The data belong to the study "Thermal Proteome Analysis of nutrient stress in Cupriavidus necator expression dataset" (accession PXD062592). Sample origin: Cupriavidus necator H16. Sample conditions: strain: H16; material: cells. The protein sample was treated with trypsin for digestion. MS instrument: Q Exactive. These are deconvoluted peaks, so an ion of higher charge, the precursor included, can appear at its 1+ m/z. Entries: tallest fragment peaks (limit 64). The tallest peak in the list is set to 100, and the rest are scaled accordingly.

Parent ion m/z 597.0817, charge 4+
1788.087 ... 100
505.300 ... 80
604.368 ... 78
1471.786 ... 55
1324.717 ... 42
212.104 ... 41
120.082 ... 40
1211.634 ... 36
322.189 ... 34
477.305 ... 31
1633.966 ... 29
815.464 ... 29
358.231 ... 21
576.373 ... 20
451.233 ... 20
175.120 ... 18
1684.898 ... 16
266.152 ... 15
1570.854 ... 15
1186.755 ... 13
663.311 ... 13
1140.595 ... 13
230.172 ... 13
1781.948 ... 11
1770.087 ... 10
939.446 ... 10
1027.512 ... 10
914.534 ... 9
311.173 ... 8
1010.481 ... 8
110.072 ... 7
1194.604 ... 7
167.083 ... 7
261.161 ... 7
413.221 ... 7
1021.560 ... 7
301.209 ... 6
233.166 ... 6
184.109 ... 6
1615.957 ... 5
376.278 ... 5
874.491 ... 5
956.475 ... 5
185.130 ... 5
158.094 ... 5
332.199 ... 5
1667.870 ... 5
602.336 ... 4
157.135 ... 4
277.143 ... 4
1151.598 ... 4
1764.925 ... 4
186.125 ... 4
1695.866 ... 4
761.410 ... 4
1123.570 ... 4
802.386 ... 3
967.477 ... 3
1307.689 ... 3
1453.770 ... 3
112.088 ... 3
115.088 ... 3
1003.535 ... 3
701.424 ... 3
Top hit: (tmt)-AGFVPNVFLALAHRPDEFR
How sure: very strong
Not ruled out: none found
PTMs: a TMT 6/10/11-plex tag on the N-terminus | Chemical formula: C109[13C]4H170N29[15N]O27 | Precursor error: +0.9 ppm | Explained intensity: 76% | From protein: Alkylhydroperoxidase (H16_A0906, Q0KD69) | Organism: Cupriavidus necator | Observed mass: 2384.298 Da | Order not shown by the fragments: H13-R14, P15-D16
Matched peaks:
| m/z | ion |
|---|---|
| 110.072 | imm(H) |
| 112.088 | imm(R-NH3) |
| 120.082 | imm(F) |
| 157.135 | int LA-CO |
| 158.094 | y1-NH3 |
| 175.120 | y1 |
| 184.109 | int PN-CO |
| 185.130 | int LA |
| 212.104 | int PN |
| 230.172 | whole tag |
| 233.166 | int FL-CO |
| 261.161 | int FL |
| 301.209 | b1 |
| 311.173 | int VPN |
| 322.189 | y2 |
| 332.199 | int FLA |
| 358.231 | b2 |
| 451.233 | y3 |
| 477.305 | a3 |
| 505.300 | b3 |
| 576.373 | a4 |
| 604.368 | b4 |
| 663.311 | y5 |
| 701.424 | b5 |
| 802.386 | y6-NH3 |
| 815.464 | b6 |
| 914.534 | b7 |
| 939.446 | y7-NH3 |
| 956.475 | y7 |
| 1010.481 | y8-NH3 |
| 1027.512 | y8 |
| 1123.570 | y9-NH3 |
| 1140.595 | y9 |
| 1194.604 | y10-NH3 |
| 1211.634 | y10 |
| 1307.689 | y11-NH3 |
| 1324.717 | y11 |
| 1453.770 | y12-H2O |
| 1471.786 | y12 |
| 1570.854 | y13 |
| 1667.870 | y14-NH3 |
| 1684.898 | y14 |
| 1764.925 | y15-NH3 |
| 1781.948 | y15 |